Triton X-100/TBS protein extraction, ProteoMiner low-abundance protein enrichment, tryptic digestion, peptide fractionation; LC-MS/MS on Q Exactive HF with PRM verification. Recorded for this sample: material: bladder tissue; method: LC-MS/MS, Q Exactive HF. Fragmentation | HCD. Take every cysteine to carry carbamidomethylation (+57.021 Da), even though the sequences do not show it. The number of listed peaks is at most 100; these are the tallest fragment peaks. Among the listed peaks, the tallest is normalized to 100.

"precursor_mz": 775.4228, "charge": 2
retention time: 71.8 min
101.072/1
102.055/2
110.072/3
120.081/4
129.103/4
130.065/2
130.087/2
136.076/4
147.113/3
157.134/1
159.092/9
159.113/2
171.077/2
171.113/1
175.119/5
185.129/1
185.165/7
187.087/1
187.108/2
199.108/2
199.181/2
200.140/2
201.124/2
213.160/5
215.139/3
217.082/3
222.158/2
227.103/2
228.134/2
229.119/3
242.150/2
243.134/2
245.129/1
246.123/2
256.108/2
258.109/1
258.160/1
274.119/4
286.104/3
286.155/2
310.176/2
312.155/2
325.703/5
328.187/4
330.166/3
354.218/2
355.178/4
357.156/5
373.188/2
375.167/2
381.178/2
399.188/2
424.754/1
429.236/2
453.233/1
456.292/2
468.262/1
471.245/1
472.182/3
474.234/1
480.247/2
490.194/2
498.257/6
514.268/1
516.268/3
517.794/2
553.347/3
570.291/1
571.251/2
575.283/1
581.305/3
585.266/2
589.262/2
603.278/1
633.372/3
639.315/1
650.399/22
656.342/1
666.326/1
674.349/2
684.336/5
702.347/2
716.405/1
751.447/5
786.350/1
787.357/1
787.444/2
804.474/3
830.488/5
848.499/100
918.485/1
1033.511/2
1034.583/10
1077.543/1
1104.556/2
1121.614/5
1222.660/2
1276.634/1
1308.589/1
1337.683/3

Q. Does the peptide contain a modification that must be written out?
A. Negative.

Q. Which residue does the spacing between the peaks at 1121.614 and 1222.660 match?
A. The two peaks differ by 101.046; this matches threonine (T), residue mass 101.048.

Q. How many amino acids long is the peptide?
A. 14 residues long.

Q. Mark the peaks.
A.
157.134: internal AL-CO
159.092: imm. W
171.113: internal PT-CO
175.119: y1
185.129: internal AL
185.165: a2
199.108: internal PT
201.124: internal LD-CO
213.160: b2
217.082: internal DT
229.119: internal LD
246.123: internal SW-CO
256.108: internal SW-H2O
274.119: internal SW
310.176: b3-H2O
312.155: internal LDT-H2O
328.187: b3
330.166: internal LDT
357.156: internal TSW-H2O
375.167: internal TSW
424.754: y8++
429.236: b4
456.292: y4
490.194: internal DTSW
498.257: b5-H2O
516.268: b5
517.794: y9++
553.347: y5
633.372: y6-NH3
650.399: y6
674.349: a6
684.336: b6-H2O
702.347: b6
751.447: y7
830.488: y8-H2O
848.499: y8
1034.583: y9
1121.614: y10
1222.660: y11
1337.683: y12

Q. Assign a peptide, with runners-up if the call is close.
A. VLDTSWPTPPPALR
Posterior probability: 99%
Other possibilities: none

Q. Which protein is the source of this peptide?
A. Unconventional myosin-Ic (MYO1C, O00159), residues 828 to 841.

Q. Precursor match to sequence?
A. The expected m/z is 775.4223, making the error +0.7 ppm.

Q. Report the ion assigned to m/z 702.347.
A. That's b6 at m/z 702.347, in other words the first 6 residues (VLDTSW), charge 1+.